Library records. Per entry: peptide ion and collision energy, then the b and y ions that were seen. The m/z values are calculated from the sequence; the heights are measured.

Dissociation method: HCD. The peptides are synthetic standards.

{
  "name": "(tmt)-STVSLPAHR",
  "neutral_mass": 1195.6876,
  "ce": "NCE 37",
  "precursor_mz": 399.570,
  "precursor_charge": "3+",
  "mz": [175.119,240.638,312.178,317.202,383.215,418.250,480.268,517.318,604.350,680.384],
  "i": [1000,130,180,120,320,540,840,490,560,60],
  "label": ["y1","y4²⁺","y2","b1","y3","b2","y4","b3","b4","y6"]
}

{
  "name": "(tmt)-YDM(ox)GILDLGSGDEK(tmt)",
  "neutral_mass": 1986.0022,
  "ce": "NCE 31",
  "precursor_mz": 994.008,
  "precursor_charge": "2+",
  "mz": [376.276,393.234,505.318,508.260,620.345,655.296,677.367,712.317,764.399,821.420,825.401,934.504,938.485,1049.531,1053.512,1162.615,1166.596,1223.618,1275.699,1310.650,1332.721,1479.756,1482.698,1594.783,1611.741],
  "i": [320,240,790,830,60,80,150,70,100,350,210,1000,130,320,500,350,110,30,30,30,140,210,270,90,90],
  "label": ["y1","b1","y2","b2","y3","b3","y4","b4","y5","y6","b5","y7","b6","y8","b7","y9","b8","b9","y10","b10","y11","y12","b12","y13","b13"]
}

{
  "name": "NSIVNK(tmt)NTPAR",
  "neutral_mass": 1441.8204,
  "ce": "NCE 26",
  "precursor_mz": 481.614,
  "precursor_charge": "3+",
  "mz": [175.119,202.082,315.166,343.209,414.235,444.257,458.282,515.304,558.299,564.838,621.380,664.896],
  "i": [80,160,210,140,30,60,120,610,190,1000,430,110],
  "label": ["y1","b2","b3","y3","b4","y4","y6²⁺","y7²⁺","y5","y8²⁺","y9²⁺","y10²⁺"]
}

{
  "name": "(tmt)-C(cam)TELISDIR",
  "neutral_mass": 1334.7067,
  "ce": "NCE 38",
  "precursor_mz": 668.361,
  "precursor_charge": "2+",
  "mz": [175.119,288.203,390.201,491.249,620.291,716.430,733.375,846.459,933.491,946.520,1048.518],
  "i": [190,1000,70,30,120,20,110,40,10,10,120],
  "label": ["y1","y2","b1","b2","b3","y6","b4","b5","b6","y8","b7"]
}

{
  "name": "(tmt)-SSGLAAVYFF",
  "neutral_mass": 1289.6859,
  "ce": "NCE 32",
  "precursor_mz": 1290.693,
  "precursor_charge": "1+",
  "mz": [317.202,404.234,461.256,574.340,645.377,716.414,815.482,978.546,1125.614],
  "i": [50,50,110,310,580,1000,780,390,120],
  "label": ["b1","b2","b3","b4","b5","b6","b7","b8","b9"]
}

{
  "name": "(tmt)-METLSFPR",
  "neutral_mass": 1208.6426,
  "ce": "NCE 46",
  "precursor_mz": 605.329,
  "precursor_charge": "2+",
  "mz": [175.119,272.172,361.211,419.240,490.253,506.272,591.301,619.356,704.385,720.404,791.417,849.446,938.485],
  "i": [465,477,372,116,709,116,1000,81,465,174,314,81,12],
  "label": ["y1","y2","b1","y3","b2","y4","b3","y5","b4","y6","b5","y7","b6"]
}

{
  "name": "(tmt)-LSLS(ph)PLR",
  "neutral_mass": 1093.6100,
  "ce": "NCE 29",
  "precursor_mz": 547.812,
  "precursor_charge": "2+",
  "mz": [175.119,343.254,430.286,543.370,752.370,920.506],
  "i": [1000,520,60,40,90,60],
  "label": ["y1","b1","b2","b3","y6","b6"]
}

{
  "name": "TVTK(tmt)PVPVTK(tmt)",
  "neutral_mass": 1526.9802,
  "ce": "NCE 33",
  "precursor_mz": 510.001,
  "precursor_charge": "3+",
  "mz": [201.123,302.171,330.218,337.226,376.276,378.744,428.279,477.323,576.392,576.863,613.915,659.429,664.439,673.445,772.513,855.550,869.566],
  "i": [180,30,60,300,290,80,40,290,90,40,50,210,80,1000,40,80,160],
  "label": ["b2","b3","b4²⁺","y4²⁺","y1","b5²⁺","b6²⁺","y2","y3","b9²⁺","y7²⁺","b4","y8²⁺","y4","y5","b6","y6"]
}

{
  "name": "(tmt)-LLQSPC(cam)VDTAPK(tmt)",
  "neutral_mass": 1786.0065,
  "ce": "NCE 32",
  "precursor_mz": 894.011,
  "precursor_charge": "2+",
  "mz": [343.254,376.276,456.338,473.328,544.366,558.800,584.397,645.413,671.429,760.440,859.509,928.512,1019.539,1027.581,1116.592,1142.608,1203.624,1243.655,1314.693,1331.683,1444.767],
  "i": [360,70,310,1000,140,20,430,360,410,120,40,50,20,50,250,180,120,70,160,50,50],
  "label": ["b1","y1","b2","y2","y3","y8²⁺","b3","y4","b4","y5","y6","b6","y7","b7","y8","b8","y9","b9","b10","y10","y11"]
}

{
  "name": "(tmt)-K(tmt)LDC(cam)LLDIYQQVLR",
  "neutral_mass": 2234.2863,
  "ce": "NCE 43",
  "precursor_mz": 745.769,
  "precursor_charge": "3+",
  "mz": [175.119,288.203,294.218,350.760,387.271,408.273,488.289,515.330,544.831,587.428,601.373,643.389,658.886,700.512,715.428,796.960,806.452,815.539,860.989,919.536,975.570,1031.095,1034.563,1088.654,1147.647,1260.731,1316.765,1420.762],
  "i": [310,70,100,60,50,1000,360,70,190,50,80,70,740,20,110,30,150,60,10,240,20,10,130,20,70,20,40,50],
  "label": ["y1","y2","b1²⁺","b2²⁺","y3","b3²⁺","b4²⁺","y4","b5²⁺","b1","b6²⁺","y5","b7²⁺","b2","b8²⁺","b9²⁺","y6","b3","b10²⁺","y7","b4","b13²⁺","y8","b5","y9","y10","b7","y11"]
}